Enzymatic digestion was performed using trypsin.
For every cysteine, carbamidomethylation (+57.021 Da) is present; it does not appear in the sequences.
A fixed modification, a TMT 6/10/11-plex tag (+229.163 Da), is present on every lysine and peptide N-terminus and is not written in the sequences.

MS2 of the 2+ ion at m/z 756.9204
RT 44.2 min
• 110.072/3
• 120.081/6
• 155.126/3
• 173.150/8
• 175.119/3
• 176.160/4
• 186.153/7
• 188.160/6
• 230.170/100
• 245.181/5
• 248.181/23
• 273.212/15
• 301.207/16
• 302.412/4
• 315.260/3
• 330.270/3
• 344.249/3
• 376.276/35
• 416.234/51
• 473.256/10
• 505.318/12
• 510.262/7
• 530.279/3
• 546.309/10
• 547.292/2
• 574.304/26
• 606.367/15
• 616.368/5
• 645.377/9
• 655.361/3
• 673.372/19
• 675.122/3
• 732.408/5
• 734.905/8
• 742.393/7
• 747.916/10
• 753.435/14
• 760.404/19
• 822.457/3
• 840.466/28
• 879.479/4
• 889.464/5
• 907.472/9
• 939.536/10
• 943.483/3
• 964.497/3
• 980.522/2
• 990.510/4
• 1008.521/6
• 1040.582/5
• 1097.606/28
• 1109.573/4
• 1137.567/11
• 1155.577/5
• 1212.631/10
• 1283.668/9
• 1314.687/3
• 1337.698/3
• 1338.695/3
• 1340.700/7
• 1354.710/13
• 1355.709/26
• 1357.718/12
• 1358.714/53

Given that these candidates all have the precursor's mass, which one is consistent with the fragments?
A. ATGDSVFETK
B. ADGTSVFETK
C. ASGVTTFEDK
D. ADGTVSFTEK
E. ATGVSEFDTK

Answer: D, ADGTVSFTEK. The number of matched b and y ions is 10 for A, 14 for B, 5 for C, 18 for D and 5 for E.

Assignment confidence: 99%
Fragment assignments:
mz,ion
376.28,y1
505.32,y2
606.37,y3
753.44,y4
840.47,y5
939.54,y6
1040.58,y7
1097.61,y8
1212.63,y9
301.21,b1
416.23,b2
473.26,b3
574.30,b4
673.37,b5
760.40,b6
907.47,b7
1008.52,b8
1137.57,b9
822.46,y5-H2O
655.36,b5-H2O
742.39,b6-H2O
889.46,b7-H2O
990.51,b8-H2O
273.21,a1
546.31,a4
645.38,a5
732.41,a6
879.48,a7
980.52,a8
1109.57,a9
747.92,precursor-H2O²⁺
120.08,imm(F)
230.17,whole tag